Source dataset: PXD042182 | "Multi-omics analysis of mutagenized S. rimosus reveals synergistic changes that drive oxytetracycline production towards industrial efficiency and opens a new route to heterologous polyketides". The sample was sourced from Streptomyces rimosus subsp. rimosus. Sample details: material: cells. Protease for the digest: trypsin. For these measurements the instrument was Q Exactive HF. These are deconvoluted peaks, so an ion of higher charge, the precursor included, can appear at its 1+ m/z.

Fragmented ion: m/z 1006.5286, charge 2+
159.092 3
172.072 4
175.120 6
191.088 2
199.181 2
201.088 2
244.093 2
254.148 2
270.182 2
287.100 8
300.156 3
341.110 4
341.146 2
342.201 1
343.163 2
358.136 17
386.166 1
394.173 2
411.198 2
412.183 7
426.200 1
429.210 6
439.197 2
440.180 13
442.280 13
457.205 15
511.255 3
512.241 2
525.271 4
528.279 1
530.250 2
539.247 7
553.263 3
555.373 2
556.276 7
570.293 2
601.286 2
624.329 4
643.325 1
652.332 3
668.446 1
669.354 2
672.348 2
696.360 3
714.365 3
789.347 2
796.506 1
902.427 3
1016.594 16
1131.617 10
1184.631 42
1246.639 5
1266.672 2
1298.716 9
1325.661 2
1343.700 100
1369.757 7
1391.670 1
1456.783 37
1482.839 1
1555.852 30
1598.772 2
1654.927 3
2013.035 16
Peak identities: [(172.07, "b2+"), (175.12, "y1+"), (244.09, "internal GDA"), (270.18, "internal AVV"), (287.10, "b3+"), (341.11, "b4-NH3+"), (343.16, "internal GDAV"), (358.14, "b4+"), (429.21, "a5+"), (439.20, "b5-H2O+"), (440.18, "b5-NH3+"), (442.28, "y4+"), (457.21, "b5+"), (528.28, "a6+"), (539.25, "b6-NH3+"), (556.28, "b6+"), (652.33, "b7-NH3+"), (668.45, "y6+"), (669.35, "b7+"), (672.35, "y12++"), (796.51, "y7+"), (1016.59, "y9+"), (1131.62, "y10+"), (1246.64, "y11+"), (1343.70, "y12+"), (1456.78, "y13+"), (1555.85, "y14+"), (1654.93, "y15+")]
First choice: NGDAVVLPDDGYQLLPAVR
Probability correct: 99%
Alternative assignments: none found
PTMs: none; Chemical formula: C89H142N24O29; Calculated monoisotopic mass: 2011.0375 Da; Protein: Cystathionine gamma-synthase (metB2, A0ABY3Z475); Position in protein: 91-109; Species: Streptomyces rimosus